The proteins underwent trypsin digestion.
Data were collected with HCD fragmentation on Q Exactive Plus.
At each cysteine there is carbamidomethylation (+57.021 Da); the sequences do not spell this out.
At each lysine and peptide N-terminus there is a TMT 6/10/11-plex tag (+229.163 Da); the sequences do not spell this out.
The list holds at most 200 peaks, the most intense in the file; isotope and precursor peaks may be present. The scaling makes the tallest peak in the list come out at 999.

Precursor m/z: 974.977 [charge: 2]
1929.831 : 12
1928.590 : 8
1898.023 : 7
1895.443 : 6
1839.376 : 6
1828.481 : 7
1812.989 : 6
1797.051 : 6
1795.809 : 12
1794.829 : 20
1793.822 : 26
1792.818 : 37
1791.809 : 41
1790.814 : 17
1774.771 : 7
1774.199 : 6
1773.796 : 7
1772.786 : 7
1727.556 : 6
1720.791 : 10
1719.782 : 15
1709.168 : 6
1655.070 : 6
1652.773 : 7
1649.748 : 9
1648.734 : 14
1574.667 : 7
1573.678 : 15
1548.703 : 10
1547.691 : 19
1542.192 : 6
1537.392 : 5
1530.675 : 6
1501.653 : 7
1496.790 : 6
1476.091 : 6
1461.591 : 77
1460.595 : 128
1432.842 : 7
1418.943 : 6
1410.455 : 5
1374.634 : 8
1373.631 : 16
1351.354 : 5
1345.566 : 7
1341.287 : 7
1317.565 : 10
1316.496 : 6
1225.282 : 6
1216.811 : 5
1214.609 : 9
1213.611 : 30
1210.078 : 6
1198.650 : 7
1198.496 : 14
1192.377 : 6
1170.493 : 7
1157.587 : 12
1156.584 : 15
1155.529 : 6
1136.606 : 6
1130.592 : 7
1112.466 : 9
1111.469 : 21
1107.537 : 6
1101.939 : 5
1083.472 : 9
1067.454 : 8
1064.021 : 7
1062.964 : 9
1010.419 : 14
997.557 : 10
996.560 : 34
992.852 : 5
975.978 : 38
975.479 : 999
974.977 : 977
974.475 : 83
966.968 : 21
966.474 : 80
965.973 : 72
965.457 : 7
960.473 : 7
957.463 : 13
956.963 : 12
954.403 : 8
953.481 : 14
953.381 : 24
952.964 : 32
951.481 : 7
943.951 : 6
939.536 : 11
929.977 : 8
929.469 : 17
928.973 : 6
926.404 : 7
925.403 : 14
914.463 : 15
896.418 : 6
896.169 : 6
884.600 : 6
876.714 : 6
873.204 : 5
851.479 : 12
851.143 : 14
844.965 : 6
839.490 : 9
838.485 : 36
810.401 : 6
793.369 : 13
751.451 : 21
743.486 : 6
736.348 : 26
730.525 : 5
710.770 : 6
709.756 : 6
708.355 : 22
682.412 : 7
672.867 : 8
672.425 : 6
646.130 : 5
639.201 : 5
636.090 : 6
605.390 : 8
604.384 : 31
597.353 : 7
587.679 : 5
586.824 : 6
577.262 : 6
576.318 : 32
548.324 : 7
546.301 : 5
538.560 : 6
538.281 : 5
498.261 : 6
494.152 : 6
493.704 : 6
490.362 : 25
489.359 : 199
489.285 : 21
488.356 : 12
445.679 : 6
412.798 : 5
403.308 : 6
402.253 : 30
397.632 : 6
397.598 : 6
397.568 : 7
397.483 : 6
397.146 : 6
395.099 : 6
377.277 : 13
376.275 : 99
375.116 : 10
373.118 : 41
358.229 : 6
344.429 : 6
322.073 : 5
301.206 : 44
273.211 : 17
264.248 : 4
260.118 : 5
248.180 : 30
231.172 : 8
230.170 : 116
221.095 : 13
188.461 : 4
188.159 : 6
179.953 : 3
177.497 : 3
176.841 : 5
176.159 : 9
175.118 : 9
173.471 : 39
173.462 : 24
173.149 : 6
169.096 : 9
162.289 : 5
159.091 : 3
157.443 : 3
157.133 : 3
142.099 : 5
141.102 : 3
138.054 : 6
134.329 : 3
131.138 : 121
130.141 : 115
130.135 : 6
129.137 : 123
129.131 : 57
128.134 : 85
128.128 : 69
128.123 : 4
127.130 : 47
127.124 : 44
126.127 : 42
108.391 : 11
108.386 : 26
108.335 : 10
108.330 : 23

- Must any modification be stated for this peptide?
  No reportable modification.

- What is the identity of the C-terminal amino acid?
  Lysine, written K.

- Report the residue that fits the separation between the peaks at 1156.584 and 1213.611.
  A gap of 57.027 fits glycine (G), residue mass 57.021.

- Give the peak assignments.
    126.127 reporter ion
  127.124 reporter ion
  127.130 reporter ion
  128.123 reporter ion
  128.128 reporter ion
  128.134 reporter ion
  129.131 reporter ion
  129.137 reporter ion
  130.135 reporter ion
  130.141 reporter ion
  131.138 reporter ion
  230.170 tag ion
  231.172 tag ion isotope
  273.211 a1
  301.206 b1
  376.275 y1
  377.277 y1 isotope
  402.253 b2
  489.285 b3
  489.359 y2
  490.362 y2 isotope
  548.324 a4
  576.318 b4
  604.384 y3
  605.390 y3 isotope
  708.355 a5
  736.348 b5
  751.451 y4
  793.369 b6
  838.485 y5
  839.490 y5 isotope
  939.536 y6
  965.973 precursor-H2O^2
  966.474 precursor-H2O^2 isotope
  966.968 precursor-H2O^2 2nd isotope
  974.977 precursor^2
  975.479 precursor^2 isotope
  975.978 precursor^2 2nd isotope
  996.560 y7
  997.557 y7 isotope
  1010.419 b8
  1083.472 a9
  1111.469 b9
  1112.466 b9 isotope
  1156.584 y8
  1157.587 y8 isotope
  1198.496 b10
  1213.611 y9
  1214.609 y9 isotope
  1317.565 a11
  1345.566 b11
  1373.631 y10
  1374.634 y10 isotope
  1460.595 b12
  1461.591 b12 isotope
  1530.675 y12-NH3
  1547.691 y12
  1548.703 y12 isotope
  1573.678 b13
  1648.734 y13
  1649.748 y13 isotope

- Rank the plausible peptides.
  ATSSCGCGTSFDIK
Estimated confidence: 0.99
Alternatives: none

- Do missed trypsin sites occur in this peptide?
  No.

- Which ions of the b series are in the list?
  b1, b2, b3, b4, b5, b6, b8, b9, b10, b11, b12 and b13.